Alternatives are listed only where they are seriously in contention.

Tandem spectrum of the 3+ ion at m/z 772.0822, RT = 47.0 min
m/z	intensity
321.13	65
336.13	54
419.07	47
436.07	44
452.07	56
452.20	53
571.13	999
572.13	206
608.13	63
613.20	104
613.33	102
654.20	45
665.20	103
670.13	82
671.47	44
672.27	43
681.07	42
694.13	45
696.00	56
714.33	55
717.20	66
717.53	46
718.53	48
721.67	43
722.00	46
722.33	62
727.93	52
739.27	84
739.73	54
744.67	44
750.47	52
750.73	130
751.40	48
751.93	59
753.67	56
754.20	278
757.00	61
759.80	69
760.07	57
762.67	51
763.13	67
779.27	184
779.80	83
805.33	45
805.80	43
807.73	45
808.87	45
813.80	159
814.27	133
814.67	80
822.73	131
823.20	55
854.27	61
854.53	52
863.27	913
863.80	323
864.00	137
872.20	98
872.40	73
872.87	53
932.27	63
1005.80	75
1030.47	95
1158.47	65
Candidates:
1) [TMTpro]-GEIIAK[Glutaryl]QGGGGGGGSVPGIER (prob. 0.90)
Theoretical neutral mass: 2313.2249 Da | Mass error: -0.1 ppm | Share of listed intensity explained: 53% | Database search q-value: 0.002 | Protein's organism: Homo sapiens | Residues whose order the peaks leave open: G1-I4, A5-K6, P17-R21
Peak annotations:
321.13	65	?
336.13	54	?
419.07	47	?
436.07	44	?
452.07	56	?
452.20	53	?
571.13	999	y5
572.13	206	y5 iso1
608.13	63	?
613.20	104	?
613.33	102	?
654.20	45	?
665.20	103	b10^2+
670.13	82	y6
671.47	44	?
672.27	43	?
681.07	42	?
694.13	45	?
696.00	56	?
714.33	55	?
717.20	66	b4
717.53	46	?
718.53	48	?
721.67	43	?
722.00	46	?
722.33	62	b12^2+
727.93	52	?
739.27	84	y7-H2O
739.73	54	?
744.67	44	?
750.47	52	?
750.73	130	b13^2+
751.40	48	?
751.93	59	?
753.67	56	?
754.20	278	?
757.00	61	?
759.80	69	?
760.07	57	?
762.67	51	?
763.13	67	?
779.27	184	b14^2+
779.80	83	?
805.33	45	?
805.80	43	?
807.73	45	?
808.87	45	?
813.80	159	b15-H2O^2+
814.27	133	y8
814.67	80	?
822.73	131	b15^2+
823.20	55	?
854.27	61	y9-NH3
854.53	52	?
863.27	913	b16-H2O^2+
863.80	323	?
864.00	137	?
872.20	98	b16^2+
872.40	73	?
872.87	53	?
932.27	63	?
1005.80	75	?
1030.47	95	b6
1158.47	65	b7

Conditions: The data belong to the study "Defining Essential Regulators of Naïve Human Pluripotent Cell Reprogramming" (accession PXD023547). Sample organism: Homo sapiens. The study identifies regulators of human primed-to-naïve pluripotent stem cell reprogramming using a genome-wide CRISPR screen. The mass spectrometry part uses qPLEX-RIME to compare chromatin-bound interactors of the PRC1.3 subunit PCGF3 in primed cells, primed cells after 48 hours in 5i/L/A reprogramming medium, naïve cells and primed cells lacking PCGF3/5, multiplexed with TMT 16-plex. Proteolysis: trypsin. The measurements used Orbitrap Fusion Lumos as the mass spectrometer and CID for fragmentation. Low-resolution MS/MS; allow 0.5 m/z on fragment masses.